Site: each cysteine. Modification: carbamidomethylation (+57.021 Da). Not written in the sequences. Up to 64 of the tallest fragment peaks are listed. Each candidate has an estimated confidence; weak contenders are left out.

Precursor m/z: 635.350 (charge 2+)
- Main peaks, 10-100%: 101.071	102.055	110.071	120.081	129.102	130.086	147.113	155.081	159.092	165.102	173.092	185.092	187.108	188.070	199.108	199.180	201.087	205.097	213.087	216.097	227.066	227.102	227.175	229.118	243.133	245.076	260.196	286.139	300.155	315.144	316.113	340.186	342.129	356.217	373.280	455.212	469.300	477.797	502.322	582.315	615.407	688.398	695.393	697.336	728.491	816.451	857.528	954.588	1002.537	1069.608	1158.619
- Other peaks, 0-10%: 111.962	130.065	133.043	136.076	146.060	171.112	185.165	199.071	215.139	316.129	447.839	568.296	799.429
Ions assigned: 147.113 -> y1 +K, 260.196 -> y2 +L, 373.280 -> y3 +L, 502.322 -> y4 +E, 615.407 -> y5 +L, 728.491 -> y6 +I, 857.528 -> y7 +E, 954.588 -> y8 +P, 477.797 -> y8++, 1069.608 -> y9 +D, 201.087 -> b2 +AE, 316.113 -> b3 +D, 129.102 -> y1-H2O, 130.086 -> y1-NH3, 173.092 -> a2, 340.186 -> int(PEI), 342.129 -> int(EDP), 356.217 -> int(EIL), 455.212 -> int(DPEI), 469.300 -> int(ILEL), 582.315 -> int(PEILE), 695.393 -> int(PEILEL), 102.055 -> Imm-E
Candidate: AEDPEILELLK
How sure: 99%
Mods: none
Formula: C57H96N12O20
Monoisotopic mass: 1268.6864 Da
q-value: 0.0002
Stretches of unproven order: A1-E2

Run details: The sample analysed here came from Synechococcus elongatus PCC 7942 = FACHB-805. The sample: strain: PCC 7942; material: isolated thylakoid membranes; genotype: wild type; medium: BG11; treatment: growth light (40 µmol photons m-2 s-1); time: 14 days. The digesting enzyme was trypsin. Instrument for these spectra: Q Exactive.